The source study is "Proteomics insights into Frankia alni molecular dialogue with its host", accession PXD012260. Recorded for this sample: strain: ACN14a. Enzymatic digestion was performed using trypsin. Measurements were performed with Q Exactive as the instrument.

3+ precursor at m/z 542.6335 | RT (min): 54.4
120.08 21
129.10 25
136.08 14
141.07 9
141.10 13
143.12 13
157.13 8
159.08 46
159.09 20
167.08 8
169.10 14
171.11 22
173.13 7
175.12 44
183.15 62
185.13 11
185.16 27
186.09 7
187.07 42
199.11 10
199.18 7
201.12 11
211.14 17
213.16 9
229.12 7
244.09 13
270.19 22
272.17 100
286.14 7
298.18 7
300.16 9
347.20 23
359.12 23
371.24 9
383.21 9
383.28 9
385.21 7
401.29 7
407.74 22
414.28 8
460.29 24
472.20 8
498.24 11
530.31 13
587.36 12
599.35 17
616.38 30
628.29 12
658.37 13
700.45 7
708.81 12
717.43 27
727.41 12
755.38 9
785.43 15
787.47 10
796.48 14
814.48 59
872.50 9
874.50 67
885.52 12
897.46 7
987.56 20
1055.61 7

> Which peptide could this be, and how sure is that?
DAGDIVGIAPTGVIATR [firm]

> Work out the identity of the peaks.
y1	175.12
y3	347.20
y4	460.29
y6	616.38
y7	717.43
y8	814.48
y8^2	407.74
y9	885.52
b2	187.07
b3	244.09
b4	359.12
b5	472.20
b7	628.29
y6-NH3	599.35
y8-H2O	796.48
a2	159.08
internal-GDI	286.14
internal-GDIV	385.21

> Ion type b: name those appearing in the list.
b2, b3, b4, b5 and b7.

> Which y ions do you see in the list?
y1, y3, y4, y6, y7, y8 and y9.

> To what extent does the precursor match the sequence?
m/z calculated: 542.6334. Resulting error: +0.1 ppm.

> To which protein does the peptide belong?
Dihydrodipicolinate reductase N-terminal domain-containing protein (FRAAL4027, Q0RIJ9), residues 43 to 59.